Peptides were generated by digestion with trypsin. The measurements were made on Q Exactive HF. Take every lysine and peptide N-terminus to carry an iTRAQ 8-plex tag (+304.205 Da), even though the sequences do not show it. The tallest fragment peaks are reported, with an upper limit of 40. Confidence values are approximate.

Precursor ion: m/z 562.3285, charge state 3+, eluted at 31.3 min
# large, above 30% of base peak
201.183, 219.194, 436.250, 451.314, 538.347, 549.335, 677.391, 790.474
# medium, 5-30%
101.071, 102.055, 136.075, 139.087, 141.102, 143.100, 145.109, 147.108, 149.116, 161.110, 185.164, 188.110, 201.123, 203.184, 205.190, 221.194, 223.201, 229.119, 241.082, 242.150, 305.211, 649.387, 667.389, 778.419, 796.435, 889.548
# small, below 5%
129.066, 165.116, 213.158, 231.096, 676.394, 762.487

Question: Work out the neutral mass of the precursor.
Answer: In daltons, 1683.964, from (m/z − 1.00728) × 3.

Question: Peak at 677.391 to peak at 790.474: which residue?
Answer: Taking the difference yields 113.083, in agreement with leucine or isoleucine (L/I), residue mass 113.084.

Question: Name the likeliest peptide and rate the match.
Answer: MLQLVEESK (confidence 99%)

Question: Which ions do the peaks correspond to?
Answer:
* 101.071 = Q immonium
* 102.055 = E immonium
* 185.164 = internal-LV-CO
* 201.123 = internal-VE-CO
* 213.158 = internal-LV
* 229.119 = internal-VE
* 242.150 = internal-LQ
* 305.211 = tag ion
* 436.250 = b1
* 451.314 = y1
* 538.347 = y2
* 549.335 = b2
* 667.389 = y3
* 677.391 = b3
* 778.419 = y4-H2O
* 790.474 = b4
* 796.435 = y4
* 889.548 = b5